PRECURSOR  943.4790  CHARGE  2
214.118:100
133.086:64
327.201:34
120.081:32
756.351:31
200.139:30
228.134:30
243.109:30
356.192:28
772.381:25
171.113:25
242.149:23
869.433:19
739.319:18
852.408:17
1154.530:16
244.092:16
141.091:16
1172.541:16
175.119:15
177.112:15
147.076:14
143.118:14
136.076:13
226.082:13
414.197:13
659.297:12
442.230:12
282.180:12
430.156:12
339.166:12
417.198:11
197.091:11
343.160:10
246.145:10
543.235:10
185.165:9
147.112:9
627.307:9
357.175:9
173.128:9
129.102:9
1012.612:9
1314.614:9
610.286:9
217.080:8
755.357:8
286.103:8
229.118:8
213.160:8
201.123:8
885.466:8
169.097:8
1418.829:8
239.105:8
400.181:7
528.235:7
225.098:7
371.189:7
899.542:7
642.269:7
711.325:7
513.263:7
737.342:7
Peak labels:
y2	147.076
b2-NH3	197.091
b2	214.118
y3-H2O	228.134
y3	246.145
b3	327.201
internal-NEL-H2O	339.166
internal-NID	343.160
internal-LQN	356.192
internal-NEL	357.175
internal-ELQ	371.189
internal-NIDA	414.197
internal-ELSS	417.198
internal-DANE	430.156
b4	442.230
b5	513.263
b6-NH3	610.286
b6	627.307
b7-NH3	739.319
b7	756.351
b8-NH3	852.408
b8	869.433
b11-H2O	1154.530
b11	1172.541
Best hit: VNIDANELSSELQNLVAG
Confidence: 99%
PTMs: none
Formula: C79H132N22O31
Theoretical neutral mass: 1884.9429 Da
Matched intensity: 45%
Backbone bonds with an ion: 10 of 17
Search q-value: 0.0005

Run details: Organisms in this study: Spodoptera frugiperda and Trichoplusia ni. Experimental condition: strain: Sf21; material: cells; extract: tryptic peptides, high pH reversed-phase prefractionated; method: MaxQuant Andromeda peak list, HCD FTMS. The peptides come from proteins digested with trypsin. Processing: isotope clusters collapsed and converted to charge 1; other peaks left as measured.